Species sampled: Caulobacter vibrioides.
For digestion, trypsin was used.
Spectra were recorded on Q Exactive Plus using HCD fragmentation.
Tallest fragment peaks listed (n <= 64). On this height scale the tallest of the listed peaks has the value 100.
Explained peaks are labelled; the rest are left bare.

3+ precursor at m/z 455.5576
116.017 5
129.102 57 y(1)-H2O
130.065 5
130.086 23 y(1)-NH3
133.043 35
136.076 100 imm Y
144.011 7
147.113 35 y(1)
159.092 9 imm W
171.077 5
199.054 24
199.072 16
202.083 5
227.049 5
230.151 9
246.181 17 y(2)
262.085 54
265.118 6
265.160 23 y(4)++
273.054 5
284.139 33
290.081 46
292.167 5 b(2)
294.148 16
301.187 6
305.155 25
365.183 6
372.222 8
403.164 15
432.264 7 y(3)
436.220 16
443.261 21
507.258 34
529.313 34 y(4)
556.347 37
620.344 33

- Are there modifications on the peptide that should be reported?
  No, none to report.

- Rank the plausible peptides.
  1. YKNSNDNPWVK, probability 99%
Likely also present: C[Carbamidomethyl]ELAAAM[Oxidation]K, charge 2, m/z 455.21; its peaks: b(2) 290.081, y(2) 294.148, y(3) 365.183, b(3) 403.164, y(4) 436.220, y(5) 507.258, y(6) 620.344